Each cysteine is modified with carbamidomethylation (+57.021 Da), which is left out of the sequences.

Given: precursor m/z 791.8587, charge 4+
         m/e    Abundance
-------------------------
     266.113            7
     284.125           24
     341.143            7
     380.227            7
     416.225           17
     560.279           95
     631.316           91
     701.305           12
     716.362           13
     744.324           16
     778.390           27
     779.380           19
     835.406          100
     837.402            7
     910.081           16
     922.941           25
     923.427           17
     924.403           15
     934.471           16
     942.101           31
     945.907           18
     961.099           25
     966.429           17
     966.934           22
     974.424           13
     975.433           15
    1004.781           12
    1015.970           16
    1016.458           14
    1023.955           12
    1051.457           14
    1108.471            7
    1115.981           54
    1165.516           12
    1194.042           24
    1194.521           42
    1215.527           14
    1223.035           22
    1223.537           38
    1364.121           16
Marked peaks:
* 416.225 = y4
* 560.279 = y6 +GS
* 631.316 = y7 +A
* 778.390 = y8 +F
* 835.406 = y9 +G
* 934.471 = y10 +V
* 922.941 = y19^2
* 1015.970 = y21^2 +GE
* 1223.035 = y25^2
* 1364.121 = y28^2 +PGK
* 942.101 = y29^3 +P
* 961.099 = y30^3 +G
* 284.125 = b3 +GPE
* 341.143 = b4 +G
* 966.429 = b20^2
* 1051.457 = b22^2 +P[Oxidation]G
* 701.305 = b22^3
* 1115.981 = b23^2 +E
* 744.324 = b23^3
* 1165.516 = b24^2 +V
* 1194.042 = b25^2 +G
* 266.113 = b3-18
* 380.227 = int PPGK
* 966.934 = b20^2 13C
* 1223.537 = y25^2 13C
Suggested sequence: GPEGPPGKP[Oxidation]GEDGEP[Oxidation]GRNGNP[Oxidation]GEVGFAGSP[Oxidation]GAR
Reliability: very low, 30%
Not ruled out: none of these - medium, 70%
Measured neutral mass: 3163.406 Da

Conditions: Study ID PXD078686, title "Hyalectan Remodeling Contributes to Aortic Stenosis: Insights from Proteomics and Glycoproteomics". Species sampled: Homo sapiens. Sample conditions: material: aortic valve leaflet; extract: 4 M guanidine hydrochloride extract (core matrisome), deglycosylated. For digestion, trypsin was used. Instrument: Q Exactive HF; fragmentation: HCD.